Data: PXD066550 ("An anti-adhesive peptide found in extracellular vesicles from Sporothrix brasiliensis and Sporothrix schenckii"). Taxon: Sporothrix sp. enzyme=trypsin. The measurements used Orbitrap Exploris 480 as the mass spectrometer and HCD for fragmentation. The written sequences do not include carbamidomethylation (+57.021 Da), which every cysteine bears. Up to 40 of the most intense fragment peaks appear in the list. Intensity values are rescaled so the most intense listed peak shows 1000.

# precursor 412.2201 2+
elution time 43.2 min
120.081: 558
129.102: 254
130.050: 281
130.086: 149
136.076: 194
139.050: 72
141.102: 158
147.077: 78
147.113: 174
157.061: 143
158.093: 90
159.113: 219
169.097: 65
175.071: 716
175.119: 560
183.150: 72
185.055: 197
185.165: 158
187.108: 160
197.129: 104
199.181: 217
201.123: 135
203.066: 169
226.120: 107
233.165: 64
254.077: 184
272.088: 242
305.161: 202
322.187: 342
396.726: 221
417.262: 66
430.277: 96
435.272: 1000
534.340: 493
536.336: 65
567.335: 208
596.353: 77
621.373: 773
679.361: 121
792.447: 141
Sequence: DSSVLFR
Match probability: 99%
Next best: none close
Calculated mass: 822.4236 Da
Matched intensity: 63%
Residues whose order the peaks leave open: D1-S2
Marked peaks:
y1	175.119
y2	322.187
y3	435.272
y4	534.340
y5	621.373
b2	203.066
y1-NH3	158.093
y2-NH3	305.161
y3-H2O	417.262
b2-H2O	185.055
b3-H2O	272.088
a2	175.071
int(SV-CO)	159.113
int(SV-H2O)	169.097
int(SV)	187.108
Imm-F	120.081